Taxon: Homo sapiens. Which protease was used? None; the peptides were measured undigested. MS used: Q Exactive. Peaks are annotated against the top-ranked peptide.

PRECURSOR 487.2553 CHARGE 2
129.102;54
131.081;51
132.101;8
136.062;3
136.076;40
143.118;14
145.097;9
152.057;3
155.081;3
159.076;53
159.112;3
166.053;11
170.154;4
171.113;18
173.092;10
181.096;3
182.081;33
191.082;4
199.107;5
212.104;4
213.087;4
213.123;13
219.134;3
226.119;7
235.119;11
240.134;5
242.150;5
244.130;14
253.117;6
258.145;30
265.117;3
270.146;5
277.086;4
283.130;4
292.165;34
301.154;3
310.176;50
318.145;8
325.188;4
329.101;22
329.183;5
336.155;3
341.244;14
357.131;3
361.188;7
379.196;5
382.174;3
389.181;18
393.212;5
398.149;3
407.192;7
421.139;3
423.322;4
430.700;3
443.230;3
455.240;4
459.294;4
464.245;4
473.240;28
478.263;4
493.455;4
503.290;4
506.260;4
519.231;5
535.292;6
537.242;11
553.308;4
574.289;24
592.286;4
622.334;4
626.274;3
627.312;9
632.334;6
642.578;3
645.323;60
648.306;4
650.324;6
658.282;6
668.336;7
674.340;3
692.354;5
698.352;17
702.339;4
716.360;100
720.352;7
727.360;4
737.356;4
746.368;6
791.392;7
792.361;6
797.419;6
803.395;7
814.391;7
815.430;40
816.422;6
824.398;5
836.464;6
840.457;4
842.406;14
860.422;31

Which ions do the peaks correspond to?
| m/z | ion |
|---|---|
| 182.081 | y1 +Y |
| 310.176 | y2 +K |
| 473.240 | y3 +Y |
| 574.289 | y4 +T |
| 645.323 | y5 +A |
| 716.360 | y6 +A |
| 815.430 | y7 +V |
| 159.076 | b2 +SA |
| 258.145 | b3 +V |
| 329.183 | b4 +A |
| 292.165 | y2-H2O |
| 627.312 | y5-H2O |
| 698.352 | y6-H2O |
| 797.419 | y7-H2O |
| 240.134 | b3-H2O |
| 131.081 | a2 |
| 143.118 | int AV-CO |
| 145.097 | int AT-CO |
| 155.081 | int AT-H2O |
| 171.113 | int AV |
| 173.092 | int AT |
| 226.119 | int AAT-H2O |
| 242.150 | int AVA |
| 244.130 | int AAT |
| 265.117 | int TY |
| 318.145 | int ATY-H2O |
| 336.155 | int ATY |
| 393.212 | int TYK |
| 407.192 | int AATY |
| 136.076 | imm(Y) |

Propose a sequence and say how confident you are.
SAVAATYKY [99%]

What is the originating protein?
NADH dehydrogenase [ubiquinone] iron-sulfur protein 8, mitochondrial (NDUFS8, O00217), residues 30 to 38.

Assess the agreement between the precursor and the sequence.
The m/z should be 487.2531 in theory, so the error is +4.5 ppm.

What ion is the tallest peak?
The m/z 716.360 peak is y6, meaning the last 6 residues (AATYKY), charge 1+.